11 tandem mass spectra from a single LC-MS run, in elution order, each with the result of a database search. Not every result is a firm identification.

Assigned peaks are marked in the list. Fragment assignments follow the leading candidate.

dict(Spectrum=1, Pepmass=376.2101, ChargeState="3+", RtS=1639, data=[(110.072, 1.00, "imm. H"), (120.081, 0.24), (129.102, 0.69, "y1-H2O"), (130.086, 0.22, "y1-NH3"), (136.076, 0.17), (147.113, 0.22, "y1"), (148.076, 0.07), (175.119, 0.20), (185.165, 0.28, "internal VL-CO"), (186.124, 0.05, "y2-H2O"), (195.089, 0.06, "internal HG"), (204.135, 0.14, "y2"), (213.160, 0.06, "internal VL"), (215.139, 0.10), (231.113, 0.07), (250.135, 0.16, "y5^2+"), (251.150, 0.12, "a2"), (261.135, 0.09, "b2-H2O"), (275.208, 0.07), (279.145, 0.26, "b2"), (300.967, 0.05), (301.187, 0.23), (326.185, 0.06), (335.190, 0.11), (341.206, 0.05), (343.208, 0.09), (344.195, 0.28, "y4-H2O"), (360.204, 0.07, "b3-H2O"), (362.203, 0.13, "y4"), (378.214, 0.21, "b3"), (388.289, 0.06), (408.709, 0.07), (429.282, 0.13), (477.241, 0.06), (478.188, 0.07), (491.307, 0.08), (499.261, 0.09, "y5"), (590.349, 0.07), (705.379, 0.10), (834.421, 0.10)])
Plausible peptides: {"(fo)-IHVLHHGTGK": 0.85, "another sequence or form": 0.15}
Modifications: formylation on the N-terminus
Backbone bonds with an ion: 6 of 9
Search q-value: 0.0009
From protein: Ubiquitin carboxyl-terminal hydrolase 39 (USP39, Q53GS9)
Taxon: Homo sapiens
Measured neutral mass: 1125.608 Da
Order not fixed by the main ion series: I1-H2, L4-H5, G7-T8

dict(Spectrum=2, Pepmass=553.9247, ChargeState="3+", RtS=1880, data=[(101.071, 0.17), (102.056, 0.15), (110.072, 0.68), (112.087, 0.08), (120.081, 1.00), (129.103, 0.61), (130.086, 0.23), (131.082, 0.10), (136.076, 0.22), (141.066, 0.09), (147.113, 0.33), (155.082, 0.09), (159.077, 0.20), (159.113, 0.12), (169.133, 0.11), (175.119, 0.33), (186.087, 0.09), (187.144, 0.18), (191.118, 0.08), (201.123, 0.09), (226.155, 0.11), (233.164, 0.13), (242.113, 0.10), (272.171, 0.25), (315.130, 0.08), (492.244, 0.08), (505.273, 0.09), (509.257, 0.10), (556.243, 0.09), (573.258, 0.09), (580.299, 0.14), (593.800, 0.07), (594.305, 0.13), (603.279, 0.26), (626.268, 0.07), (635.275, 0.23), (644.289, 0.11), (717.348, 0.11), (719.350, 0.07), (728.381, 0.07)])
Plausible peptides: not identified
Measured neutral mass: 1658.752 Da

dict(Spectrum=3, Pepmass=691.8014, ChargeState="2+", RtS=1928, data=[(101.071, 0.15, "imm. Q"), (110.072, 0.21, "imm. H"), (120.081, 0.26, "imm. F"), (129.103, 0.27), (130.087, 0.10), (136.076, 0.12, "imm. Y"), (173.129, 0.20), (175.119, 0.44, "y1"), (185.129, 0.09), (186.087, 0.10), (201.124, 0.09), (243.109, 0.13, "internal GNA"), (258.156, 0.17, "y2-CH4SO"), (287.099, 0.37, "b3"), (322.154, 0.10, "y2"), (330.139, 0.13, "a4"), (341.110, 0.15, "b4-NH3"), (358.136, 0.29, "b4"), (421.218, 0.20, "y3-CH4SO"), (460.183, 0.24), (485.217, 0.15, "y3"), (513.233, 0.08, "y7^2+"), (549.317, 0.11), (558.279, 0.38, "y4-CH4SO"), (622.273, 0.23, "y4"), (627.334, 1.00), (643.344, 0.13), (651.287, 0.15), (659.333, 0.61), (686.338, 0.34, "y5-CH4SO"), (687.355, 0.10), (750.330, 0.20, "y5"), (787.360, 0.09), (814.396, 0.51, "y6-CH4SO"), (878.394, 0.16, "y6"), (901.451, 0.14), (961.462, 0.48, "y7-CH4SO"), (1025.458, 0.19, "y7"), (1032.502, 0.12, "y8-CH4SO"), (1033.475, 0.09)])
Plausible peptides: {"N(deam)GNAFQQHYM(ox)R": 0.85, "NGN(deam)AFQQHYM(ox)R": 0.10}
The fragments leave the site open.
Modifications: deamidation on N1 and oxidation on M10
Backbone bonds with an ion: 8 of 10
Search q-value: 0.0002
From protein: Pogo transposable element with ZNF domain (POGZ, Q7Z3K3)
Taxon: Homo sapiens
Measured neutral mass: 1381.588 Da
Order not fixed by the main ion series: N1-N3

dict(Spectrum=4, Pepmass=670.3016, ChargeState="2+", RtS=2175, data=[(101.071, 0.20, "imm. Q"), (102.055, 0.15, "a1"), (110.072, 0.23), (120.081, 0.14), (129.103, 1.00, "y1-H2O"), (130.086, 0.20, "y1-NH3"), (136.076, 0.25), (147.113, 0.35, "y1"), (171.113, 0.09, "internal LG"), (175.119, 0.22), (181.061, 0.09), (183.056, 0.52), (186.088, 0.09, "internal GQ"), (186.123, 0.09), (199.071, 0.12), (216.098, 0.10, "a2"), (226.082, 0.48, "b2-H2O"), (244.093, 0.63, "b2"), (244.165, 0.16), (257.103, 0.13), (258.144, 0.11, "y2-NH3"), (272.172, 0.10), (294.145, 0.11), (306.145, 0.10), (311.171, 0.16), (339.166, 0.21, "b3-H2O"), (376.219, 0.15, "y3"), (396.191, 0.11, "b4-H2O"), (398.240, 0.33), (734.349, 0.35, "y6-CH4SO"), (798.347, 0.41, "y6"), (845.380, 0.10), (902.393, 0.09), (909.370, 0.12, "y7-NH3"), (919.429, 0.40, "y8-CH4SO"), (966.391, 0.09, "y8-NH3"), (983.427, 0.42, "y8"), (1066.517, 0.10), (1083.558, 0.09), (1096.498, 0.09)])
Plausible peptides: {"ENLGQGW(diox)M(ox)TQK": 0.90}
Modifications: dioxidation on W7 and oxidation on M8
Backbone bonds with an ion: 5 of 10
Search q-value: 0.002
From protein: Epoxide hydrolase 1 (EPHX1, P07099)
Taxon: Homo sapiens
Measured neutral mass: 1338.589 Da
Order not fixed by the main ion series: E1-N2, G4-Q5, G6-M8, T9-Q10

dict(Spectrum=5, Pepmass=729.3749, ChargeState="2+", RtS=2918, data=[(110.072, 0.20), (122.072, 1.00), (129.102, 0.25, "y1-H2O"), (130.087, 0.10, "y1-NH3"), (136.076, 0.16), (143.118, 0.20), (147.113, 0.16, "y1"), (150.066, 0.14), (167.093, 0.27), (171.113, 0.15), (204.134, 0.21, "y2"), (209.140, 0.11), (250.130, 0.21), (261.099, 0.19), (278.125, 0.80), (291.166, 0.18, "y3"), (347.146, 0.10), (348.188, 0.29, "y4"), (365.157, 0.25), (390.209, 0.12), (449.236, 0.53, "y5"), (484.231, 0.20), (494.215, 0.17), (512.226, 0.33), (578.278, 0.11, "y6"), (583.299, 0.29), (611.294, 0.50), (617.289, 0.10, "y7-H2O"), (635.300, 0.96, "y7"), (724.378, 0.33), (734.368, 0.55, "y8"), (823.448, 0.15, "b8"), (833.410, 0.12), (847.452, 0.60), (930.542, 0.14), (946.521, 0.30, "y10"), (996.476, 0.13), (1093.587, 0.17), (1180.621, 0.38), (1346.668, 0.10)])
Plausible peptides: {"DN(-nh3)SIVIVVGETGSGK": 0.30, "DN(-nh3)SIVVIVGETGSGK": 0.05, "another sequence or form": 0.65}
Two adjacent residues could be the other way round.
Measured neutral mass: 1456.735 Da

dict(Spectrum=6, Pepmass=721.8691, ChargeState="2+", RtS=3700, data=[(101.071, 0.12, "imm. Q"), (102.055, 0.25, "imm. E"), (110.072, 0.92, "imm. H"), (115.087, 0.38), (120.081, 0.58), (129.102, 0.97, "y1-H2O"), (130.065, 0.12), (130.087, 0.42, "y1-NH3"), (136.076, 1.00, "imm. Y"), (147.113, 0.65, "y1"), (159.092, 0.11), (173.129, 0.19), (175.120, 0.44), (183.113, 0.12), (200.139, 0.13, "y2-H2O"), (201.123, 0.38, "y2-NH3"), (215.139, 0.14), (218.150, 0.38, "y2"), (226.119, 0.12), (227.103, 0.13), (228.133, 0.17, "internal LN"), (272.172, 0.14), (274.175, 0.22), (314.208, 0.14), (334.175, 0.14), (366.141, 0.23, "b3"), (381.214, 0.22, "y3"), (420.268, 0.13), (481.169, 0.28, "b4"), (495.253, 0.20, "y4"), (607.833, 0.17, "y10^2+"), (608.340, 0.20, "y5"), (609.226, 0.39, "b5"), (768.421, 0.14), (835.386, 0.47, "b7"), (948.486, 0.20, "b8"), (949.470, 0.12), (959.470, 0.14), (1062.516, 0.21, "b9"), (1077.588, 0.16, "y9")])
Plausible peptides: {"(fo)-AEHDQLLLNYAK": 0.75, "another sequence or form": 0.25}
Measured neutral mass: 1441.724 Da

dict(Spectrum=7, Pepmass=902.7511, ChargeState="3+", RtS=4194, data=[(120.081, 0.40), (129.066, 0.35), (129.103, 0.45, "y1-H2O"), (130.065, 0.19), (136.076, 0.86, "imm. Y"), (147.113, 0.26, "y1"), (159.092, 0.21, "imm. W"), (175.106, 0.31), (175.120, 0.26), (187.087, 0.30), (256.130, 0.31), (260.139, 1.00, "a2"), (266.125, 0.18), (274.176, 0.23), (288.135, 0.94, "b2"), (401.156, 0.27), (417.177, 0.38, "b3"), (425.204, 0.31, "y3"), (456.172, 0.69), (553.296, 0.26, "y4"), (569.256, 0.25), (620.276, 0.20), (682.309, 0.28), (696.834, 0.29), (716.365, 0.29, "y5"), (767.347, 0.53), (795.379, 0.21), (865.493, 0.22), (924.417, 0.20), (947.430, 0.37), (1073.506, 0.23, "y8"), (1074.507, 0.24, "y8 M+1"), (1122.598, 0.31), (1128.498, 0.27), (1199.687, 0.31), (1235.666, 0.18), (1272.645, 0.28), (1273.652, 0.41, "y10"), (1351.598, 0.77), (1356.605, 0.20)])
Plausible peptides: {"TWELANNM(ox)QEAQSIDEIYKYDK selected as M+1": 0.30, "TWELAN(deam)NM(ox)QEAQSIDEIYKYDK": 0.25, "TWELANN(deam)M(ox)QEAQSIDEIYKYDK": 0.25, "TWELANNM(ox)Q(deam)EAQSIDEIYKYDK": 0.05, "another sequence or form": 0.15}
Either deamidation, or the instrument picked a heavier isotope.
From protein: COP9 signalosome complex subunit 5 (COPS5, Q92905)
Taxon: Homo sapiens
Measured neutral mass: 2705.231 Da (M+1 peak)

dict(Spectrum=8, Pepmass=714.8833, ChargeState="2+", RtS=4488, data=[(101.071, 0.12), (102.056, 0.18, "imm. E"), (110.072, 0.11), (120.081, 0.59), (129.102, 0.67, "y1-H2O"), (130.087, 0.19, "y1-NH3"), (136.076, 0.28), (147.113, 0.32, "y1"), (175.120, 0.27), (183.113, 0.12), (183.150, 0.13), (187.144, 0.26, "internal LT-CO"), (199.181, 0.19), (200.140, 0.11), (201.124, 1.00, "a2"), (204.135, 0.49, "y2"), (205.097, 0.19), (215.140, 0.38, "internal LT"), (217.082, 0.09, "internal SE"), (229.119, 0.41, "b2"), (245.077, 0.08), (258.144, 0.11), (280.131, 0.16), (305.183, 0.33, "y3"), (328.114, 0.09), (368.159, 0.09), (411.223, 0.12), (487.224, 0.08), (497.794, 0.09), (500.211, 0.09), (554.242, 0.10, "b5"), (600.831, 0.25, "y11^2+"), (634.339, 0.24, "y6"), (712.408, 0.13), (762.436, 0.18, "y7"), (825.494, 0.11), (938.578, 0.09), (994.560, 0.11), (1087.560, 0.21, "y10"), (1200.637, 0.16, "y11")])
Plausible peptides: {"DLLDD(-h2o)LKSELTGK": 0.45, "DLLD(-h2o)DLKSELTGK": 0.40}
The fragments leave the site open.
From protein: Annexin A5 (ANXA5, P08758)
Taxon: Homo sapiens
Measured neutral mass: 1427.752 Da

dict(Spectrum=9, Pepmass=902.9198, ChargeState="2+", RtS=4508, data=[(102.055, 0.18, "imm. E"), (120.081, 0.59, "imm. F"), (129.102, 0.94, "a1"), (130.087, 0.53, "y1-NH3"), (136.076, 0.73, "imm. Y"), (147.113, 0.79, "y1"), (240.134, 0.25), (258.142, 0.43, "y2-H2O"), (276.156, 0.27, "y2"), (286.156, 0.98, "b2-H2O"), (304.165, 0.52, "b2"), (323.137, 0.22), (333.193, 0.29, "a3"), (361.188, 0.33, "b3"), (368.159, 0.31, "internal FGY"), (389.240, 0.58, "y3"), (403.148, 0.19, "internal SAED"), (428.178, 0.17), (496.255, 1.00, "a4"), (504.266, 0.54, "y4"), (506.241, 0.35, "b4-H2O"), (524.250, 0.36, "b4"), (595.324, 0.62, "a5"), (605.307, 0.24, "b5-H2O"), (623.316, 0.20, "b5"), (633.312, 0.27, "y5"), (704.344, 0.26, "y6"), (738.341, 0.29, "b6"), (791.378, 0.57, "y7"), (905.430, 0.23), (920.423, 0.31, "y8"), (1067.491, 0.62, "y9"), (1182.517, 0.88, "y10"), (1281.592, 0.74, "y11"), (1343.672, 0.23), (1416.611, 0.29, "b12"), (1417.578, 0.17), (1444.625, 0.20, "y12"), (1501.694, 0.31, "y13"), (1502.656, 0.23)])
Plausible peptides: {"(fo)-KFGYVDFESAEDLEK": 0.90}
Modifications: formylation on the N-terminus
Backbone bonds with an ion: 13 of 14
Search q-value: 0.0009
From protein: Nucleolin (NCL, P19338)
Taxon: Homo sapiens
Measured neutral mass: 1803.825 Da
Order not fixed by the main ion series: K1-F2

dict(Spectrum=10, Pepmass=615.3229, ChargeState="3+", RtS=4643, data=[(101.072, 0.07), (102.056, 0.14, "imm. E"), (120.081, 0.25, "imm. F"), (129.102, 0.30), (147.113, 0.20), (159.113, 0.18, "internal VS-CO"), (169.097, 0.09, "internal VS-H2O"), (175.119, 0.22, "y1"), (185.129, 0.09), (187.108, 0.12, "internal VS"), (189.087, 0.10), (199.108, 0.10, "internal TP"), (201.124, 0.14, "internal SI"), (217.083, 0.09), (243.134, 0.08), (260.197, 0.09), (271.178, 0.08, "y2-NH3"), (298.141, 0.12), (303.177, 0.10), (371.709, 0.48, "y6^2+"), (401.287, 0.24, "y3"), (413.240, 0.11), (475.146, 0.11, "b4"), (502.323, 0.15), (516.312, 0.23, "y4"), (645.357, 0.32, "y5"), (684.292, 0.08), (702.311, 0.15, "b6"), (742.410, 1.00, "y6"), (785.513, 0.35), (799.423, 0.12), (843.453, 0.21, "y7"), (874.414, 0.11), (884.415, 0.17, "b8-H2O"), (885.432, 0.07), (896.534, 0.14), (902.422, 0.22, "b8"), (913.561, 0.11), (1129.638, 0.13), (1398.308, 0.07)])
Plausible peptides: {"FD(-h2o)DDKVSIVTPEDILR": 0.30, "FDD(-h2o)DKVSIVTPEDILR": 0.30, "FDDD(-h2o)KVSIVTPEDILR": 0.30}
The fragments leave the site open.
From protein: Ubiquitin carboxyl-terminal hydrolase 14 (USP14, P54578)
Taxon: Homo sapiens
Measured neutral mass: 1842.947 Da

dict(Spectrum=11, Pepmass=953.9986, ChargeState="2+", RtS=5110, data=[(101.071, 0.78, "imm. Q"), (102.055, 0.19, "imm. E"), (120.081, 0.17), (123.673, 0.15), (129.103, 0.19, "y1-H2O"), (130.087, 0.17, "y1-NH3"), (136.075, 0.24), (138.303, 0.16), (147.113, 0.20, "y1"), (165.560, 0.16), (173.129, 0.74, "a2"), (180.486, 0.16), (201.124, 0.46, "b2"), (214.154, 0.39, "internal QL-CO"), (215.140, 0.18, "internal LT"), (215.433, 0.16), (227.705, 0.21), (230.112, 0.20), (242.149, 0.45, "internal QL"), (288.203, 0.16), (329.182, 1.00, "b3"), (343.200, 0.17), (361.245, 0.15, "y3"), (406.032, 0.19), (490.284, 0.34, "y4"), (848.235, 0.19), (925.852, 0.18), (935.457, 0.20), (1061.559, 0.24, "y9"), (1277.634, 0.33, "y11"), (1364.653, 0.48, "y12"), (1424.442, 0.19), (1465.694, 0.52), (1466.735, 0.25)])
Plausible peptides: {"TVQLTSSELES(fo)TLETLK": 0.55, "TVQLTSSELEST(fo)LETLK": 0.25, "another sequence or form": 0.20}
The fragments leave the site open.
Measured neutral mass: 1905.983 Da

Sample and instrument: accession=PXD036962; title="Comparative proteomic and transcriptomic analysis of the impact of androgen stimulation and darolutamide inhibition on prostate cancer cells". Sampled organism(s): Homo sapiens. Sample details: strain: VCaP; material: prostate cancer cell line. Proteolytic enzyme: trypsin. Acquisition: HCD on Q Exactive Plus.